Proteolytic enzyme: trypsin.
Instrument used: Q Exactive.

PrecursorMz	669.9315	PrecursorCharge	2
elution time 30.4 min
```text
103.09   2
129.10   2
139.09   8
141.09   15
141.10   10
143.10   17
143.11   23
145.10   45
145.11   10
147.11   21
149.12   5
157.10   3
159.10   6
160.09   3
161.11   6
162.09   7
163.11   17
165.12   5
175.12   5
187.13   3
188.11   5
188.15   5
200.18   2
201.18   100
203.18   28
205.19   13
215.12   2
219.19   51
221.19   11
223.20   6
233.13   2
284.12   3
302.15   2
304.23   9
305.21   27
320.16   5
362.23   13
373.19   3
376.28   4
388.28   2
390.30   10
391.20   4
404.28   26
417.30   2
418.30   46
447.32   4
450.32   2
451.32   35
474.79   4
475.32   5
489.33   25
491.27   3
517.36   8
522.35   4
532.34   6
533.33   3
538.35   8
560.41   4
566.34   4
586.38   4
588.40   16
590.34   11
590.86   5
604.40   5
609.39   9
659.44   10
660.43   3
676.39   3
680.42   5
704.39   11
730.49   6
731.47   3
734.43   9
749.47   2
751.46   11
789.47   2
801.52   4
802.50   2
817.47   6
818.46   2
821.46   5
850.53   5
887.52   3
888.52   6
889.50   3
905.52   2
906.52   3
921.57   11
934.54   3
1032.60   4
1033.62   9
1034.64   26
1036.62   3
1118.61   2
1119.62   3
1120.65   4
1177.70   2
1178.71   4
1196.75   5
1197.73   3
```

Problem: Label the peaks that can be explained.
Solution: y1 +K[iTRAQ8plex] = 451.32, y2 +S = 538.35, y3 +A = 609.39, y4 +A = 680.42, y5 +A = 751.46, y6 +V = 850.53, y7 +A = 921.57, b1 +[iTRAQ8plex]-I = 418.30, b2 +A = 489.33, b3 +V = 588.40, b4 +A = 659.44, b6 +AA = 801.52, y5-NH3 = 734.43, a1 = 390.30, a3 = 560.41, tag ion = 305.21

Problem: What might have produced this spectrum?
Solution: [iTRAQ8plex]-IAVAAASK[iTRAQ8plex]
Conf.: almost certain

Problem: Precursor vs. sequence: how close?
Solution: The deviation from the calculated m/z of 669.9319 is -0.6 ppm.

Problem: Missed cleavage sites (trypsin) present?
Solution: None present.